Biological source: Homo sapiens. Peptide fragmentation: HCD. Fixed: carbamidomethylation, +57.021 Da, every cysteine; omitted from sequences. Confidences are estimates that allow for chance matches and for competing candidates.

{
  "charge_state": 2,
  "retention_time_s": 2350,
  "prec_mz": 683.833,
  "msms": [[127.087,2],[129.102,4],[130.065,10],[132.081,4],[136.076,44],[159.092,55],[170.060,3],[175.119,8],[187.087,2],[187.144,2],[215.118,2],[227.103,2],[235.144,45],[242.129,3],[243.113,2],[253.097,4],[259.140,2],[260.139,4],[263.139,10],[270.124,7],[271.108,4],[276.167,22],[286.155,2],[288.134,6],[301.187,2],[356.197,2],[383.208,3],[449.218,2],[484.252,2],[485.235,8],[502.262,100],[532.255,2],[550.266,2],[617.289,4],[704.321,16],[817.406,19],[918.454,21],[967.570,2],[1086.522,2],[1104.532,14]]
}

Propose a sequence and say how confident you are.
YVWTLSDPETR, probability 90%

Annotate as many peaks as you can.
| m/z | ion |
|---|---|
| 136.076 | Y immonium |
| 159.092 | W immonium |
| 175.119 | y1 |
| 227.103 | internal PE |
| 235.144 | a2 |
| 259.140 | y2-NH3 |
| 260.139 | internal WT-CO |
| 263.139 | b2 |
| 270.124 | internal WT-H2O |
| 276.167 | y2 |
| 286.155 | internal VW |
| 288.134 | internal WT |
| 449.218 | b3 |
| 484.252 | y4-H2O |
| 485.235 | y4-NH3 |
| 502.262 | y4 |
| 532.255 | b4-H2O |
| 550.266 | b4 |
| 617.289 | y5 |
| 704.321 | y6 |
| 817.406 | y7 |
| 918.454 | y8 |
| 1086.522 | y9-H2O |
| 1104.532 | y9 |

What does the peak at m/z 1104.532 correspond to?
Identity of m/z 1104.532: y9 - the last 9 residues (WTLSDPETR), charge 1+.

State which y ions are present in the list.
y1, y2, y4, y5, y6, y7, y8 and y9.

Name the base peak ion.
The m/z 502.262 peak is y4, meaning the last 4 residues (PETR), charge 1+.

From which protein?
WD repeat-containing protein 1 (WDR1, O75083), residues 557 to 567.